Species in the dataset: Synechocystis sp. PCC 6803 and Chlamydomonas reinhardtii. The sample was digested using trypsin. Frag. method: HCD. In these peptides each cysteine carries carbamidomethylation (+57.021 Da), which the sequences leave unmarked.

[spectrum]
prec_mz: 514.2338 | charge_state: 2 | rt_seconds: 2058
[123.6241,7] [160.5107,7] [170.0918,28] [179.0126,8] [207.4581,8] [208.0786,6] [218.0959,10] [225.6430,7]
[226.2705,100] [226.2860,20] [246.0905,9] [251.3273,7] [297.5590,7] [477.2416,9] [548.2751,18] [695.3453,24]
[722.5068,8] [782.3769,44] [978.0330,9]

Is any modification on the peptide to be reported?
Modifications to report: none.

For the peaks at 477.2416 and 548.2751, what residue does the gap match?
Gap 71.0335: alanine (A), residue mass 71.0371.

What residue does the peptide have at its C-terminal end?
R, that is, arginine.

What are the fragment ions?
477.2416 y4, 548.2751 y5, 695.3453 y6, 782.3769 y7, 246.0905 b2, 218.0959 a2

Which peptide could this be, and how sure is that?
NMSFASSQR
Chance of being right: 99%